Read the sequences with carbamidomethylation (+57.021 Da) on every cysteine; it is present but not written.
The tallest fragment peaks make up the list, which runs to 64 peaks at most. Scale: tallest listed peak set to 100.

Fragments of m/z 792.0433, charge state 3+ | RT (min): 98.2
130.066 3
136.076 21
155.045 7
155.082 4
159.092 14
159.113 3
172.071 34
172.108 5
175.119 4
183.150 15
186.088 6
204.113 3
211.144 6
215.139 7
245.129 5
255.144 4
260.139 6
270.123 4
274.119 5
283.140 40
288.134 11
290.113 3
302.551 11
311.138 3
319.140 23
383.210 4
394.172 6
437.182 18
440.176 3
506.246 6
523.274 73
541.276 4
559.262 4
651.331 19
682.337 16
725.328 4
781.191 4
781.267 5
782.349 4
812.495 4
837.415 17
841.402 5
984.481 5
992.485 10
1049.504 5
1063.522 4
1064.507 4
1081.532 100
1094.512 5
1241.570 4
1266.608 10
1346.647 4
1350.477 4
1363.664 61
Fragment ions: y1 at 175.119 | y4 at 523.274 | y5 at 651.331 | y6 at 837.415 | y7 at 984.481 | y8 at 1081.532 | y8²⁺ at 541.276 | y10 at 1266.608 | y11 at 1363.664 | y11²⁺ at 682.337 | b2 at 172.071 | b3 at 319.140 | y4-NH3 at 506.246 | y8-NH3 at 1064.507 | y11-NH3 at 1346.647 | b2-NH3 at 155.045 | PG internal at 155.082 | GQ internal at 186.088 | LT internal at 215.139 | PF internal at 245.129 | TW-CO internal at 260.139 | TW-H2O internal at 270.123 | PGQ internal at 283.140 | TW internal at 288.134 | FY internal at 311.138 | QPFW internal at 559.262 | Imm-Y at 136.076 | Imm-W at 159.092
Leading candidate: GNFYLTWEPGQPFWQPHNR
Estimated confidence: confident, 99%
Also possible: none
Mods: none
Matched intensity: 78%
Protein: Photosystem II stability/assembly factor (KK1_022022, A0A151TMX0)
Position in protein: 258-276
Measured neutral mass: 2373.108 Da

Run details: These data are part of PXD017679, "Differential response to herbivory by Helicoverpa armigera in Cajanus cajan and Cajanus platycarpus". The sample was prepared from Cajanus cajan. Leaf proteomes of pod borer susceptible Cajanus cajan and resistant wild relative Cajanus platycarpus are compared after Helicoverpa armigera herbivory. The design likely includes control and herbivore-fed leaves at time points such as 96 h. Conditions of this sample: material: leaf. The peptides result from digestion with trypsin. Mass spectrometer used: Q Exactive HF.